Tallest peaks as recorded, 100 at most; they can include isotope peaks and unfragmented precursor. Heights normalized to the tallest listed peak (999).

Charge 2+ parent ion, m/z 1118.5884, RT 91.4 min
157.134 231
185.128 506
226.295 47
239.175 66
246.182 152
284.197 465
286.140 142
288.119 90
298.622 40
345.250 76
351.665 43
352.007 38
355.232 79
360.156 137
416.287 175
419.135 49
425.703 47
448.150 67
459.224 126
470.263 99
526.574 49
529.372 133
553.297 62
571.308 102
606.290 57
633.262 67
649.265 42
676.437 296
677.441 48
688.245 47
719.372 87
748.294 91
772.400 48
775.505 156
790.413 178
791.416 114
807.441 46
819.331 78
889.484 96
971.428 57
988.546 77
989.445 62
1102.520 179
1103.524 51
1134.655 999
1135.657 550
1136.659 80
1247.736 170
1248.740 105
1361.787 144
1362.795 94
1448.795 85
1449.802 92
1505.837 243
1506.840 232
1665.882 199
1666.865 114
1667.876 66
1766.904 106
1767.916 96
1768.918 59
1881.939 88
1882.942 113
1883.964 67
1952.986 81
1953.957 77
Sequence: AIVADTC[+57.0215]GSNLPFDVFLAVVK
Confidence: secure
Modifications: carbamidomethylation on C7
Molecular formula: C102H162N24O30S
Theoretical neutral mass: 2235.1609 Da
Error: +0.6 ppm
Cleavages seen: 16 of 20
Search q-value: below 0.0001
Protein match: Uncharacterized protein (EHI_178470, C4LUR3)
Residues: 203-223
Species: Entamoeba histolytica
Measured neutral mass: 2235.162 Da
What each peak is: [(157.134, "a2"), (185.128, "b2"), (246.182, "y2"), (284.197, "b3"), (286.140, "internal-VAD"), (288.119, "internal-ADT"), (345.250, "y3"), (355.232, "b4"), (360.156, "internal-PFD"), (416.287, "y4"), (419.135, "internal-C[+57.0215]GSN"), (448.150, "internal-ADTC[+57.0215]"), (459.224, "internal-PFDV"), (470.263, "b5"), (529.372, "y5"), (553.297, "b6-H2O"), (571.308, "b6"), (606.290, "internal-PFDVF"), (676.437, "y6"), (677.441, "y6+i"), (719.372, "internal-PFDVFL"), (775.505, "y7"), (971.428, "b10-H2O"), (989.445, "b10"), (1102.520, "b11"), (1103.524, "b11+i"), (1134.655, "y10"), (1135.657, "y10+i"), (1136.659, "y10+2i"), (1247.736, "y11"), (1248.740, "y11+i"), (1361.787, "y12"), (1362.795, "y12+i"), (1448.795, "y13"), (1449.802, "y13+i"), (1505.837, "y14"), (1506.840, "y14+i"), (1665.882, "y15"), (1766.904, "y16"), (1767.916, "y16+i"), (1768.918, "y16+2i"), (1881.939, "y17"), (1882.942, "y17+i"), (1952.986, "y18")]

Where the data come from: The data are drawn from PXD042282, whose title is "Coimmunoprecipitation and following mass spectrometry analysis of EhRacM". The specimen is from Entamoeba histolytica HM-1:IMSS. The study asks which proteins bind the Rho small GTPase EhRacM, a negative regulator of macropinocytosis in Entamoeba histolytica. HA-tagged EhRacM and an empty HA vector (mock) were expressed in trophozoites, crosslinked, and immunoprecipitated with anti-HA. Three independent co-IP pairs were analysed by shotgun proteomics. Recorded for this sample: strain: HM-1:IMSS; material: trophozoites; genotype: HA-EhRacM overexpression; treatment: DSP crosslinking; medium: BIS medium; extract: anti-HA co-immunoprecipitation eluate. Protein cleavage by trypsin. MS instrument: Orbitrap Fusion Lumos.